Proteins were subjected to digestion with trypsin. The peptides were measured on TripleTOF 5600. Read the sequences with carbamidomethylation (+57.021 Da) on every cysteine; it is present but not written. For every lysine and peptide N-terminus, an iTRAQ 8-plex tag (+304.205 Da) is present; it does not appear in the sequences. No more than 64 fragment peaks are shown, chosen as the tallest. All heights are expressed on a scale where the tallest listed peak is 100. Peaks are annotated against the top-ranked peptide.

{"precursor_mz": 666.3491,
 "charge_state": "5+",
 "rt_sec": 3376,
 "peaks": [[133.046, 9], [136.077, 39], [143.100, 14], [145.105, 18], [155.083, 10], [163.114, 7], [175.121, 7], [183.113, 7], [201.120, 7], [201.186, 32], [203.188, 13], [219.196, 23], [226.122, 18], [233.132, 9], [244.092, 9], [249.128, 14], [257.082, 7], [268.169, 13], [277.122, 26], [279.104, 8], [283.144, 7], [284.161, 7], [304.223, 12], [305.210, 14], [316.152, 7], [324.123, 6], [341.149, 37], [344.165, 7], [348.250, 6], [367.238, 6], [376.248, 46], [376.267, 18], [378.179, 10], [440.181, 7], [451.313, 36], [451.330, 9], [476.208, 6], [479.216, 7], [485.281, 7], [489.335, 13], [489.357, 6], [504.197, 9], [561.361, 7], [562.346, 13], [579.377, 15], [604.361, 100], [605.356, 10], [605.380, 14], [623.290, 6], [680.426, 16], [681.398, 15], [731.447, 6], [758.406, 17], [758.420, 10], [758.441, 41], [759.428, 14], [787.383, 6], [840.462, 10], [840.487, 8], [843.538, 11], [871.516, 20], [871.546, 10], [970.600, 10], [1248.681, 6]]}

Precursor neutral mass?
3326.709 Da. Working: subtract the proton mass 1.00728 from the m/z, then multiply by 5.

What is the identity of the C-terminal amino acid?
Lysine, written K.

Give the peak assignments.
451.313 = y1 | 579.377 = y2 | 680.426 = y3 | 840.462 = y4 | 376.248 = b1 | 489.335 = b2 | 604.361 = b3 | 758.441 = b5 | 871.516 = b6 | 970.600 = b7 | 1248.681 = b9 | 562.346 = y2-17 | 348.250 = a1 | 316.152 = internal DIS | 440.181 = internal YFE | 479.216 = internal YDIS | 136.077 = Y immonium

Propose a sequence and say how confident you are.
ALDPGLVYDISPQDYFEFLCTQK
Chance of being right: 99%

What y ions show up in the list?
y1, y2, y3 and y4.

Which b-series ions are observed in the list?
b1, b2, b3, b5, b6, b7 and b9.